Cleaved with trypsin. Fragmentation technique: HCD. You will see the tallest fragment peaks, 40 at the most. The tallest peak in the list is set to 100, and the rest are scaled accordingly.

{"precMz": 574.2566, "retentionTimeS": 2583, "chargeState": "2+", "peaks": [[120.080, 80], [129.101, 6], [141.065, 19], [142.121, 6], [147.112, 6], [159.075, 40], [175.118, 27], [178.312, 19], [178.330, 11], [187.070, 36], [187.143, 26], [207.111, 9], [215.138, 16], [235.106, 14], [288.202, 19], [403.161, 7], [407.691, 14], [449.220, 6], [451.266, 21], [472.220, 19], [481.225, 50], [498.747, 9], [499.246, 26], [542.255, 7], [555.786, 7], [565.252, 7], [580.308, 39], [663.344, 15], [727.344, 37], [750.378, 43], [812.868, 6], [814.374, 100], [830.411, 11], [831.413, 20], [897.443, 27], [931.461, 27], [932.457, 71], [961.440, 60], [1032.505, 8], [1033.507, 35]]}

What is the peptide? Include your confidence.
#1 GEFSM[Oxidation]EYLR, probability 99%

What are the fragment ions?
120.080  imm F
159.075  a2
175.118  y1
187.070  b2
207.111  FS-28 internal
235.106  FS internal
288.202  y2
403.161  b4-18
407.691  y6^2
451.266  y3
472.220  y7-18^2
481.225  y7^2
542.255  precursor-64^2
565.252  precursor-18^2
580.308  y4
663.344  y5-64
727.344  y5
750.378  y6-64
814.374  y6
897.443  y7-64
961.440  y7

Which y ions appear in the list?
y1, y2, y3, y4, y5, y6 and y7.

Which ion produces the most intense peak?
m/z 814.374 is y6: the last 6 residues (SMEYLR), charge 1+.

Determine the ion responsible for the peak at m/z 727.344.
Peak at m/z 727.344, assigned y5: the last 5 residues (MEYLR), charge 1+.

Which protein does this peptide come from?
Elongation factor G, mitochondrial (MEF1, A0A511K854, Rhodotorula toruloides), residues 757 to 765; the same sequence is also encoded elsewhere (other genes: 1).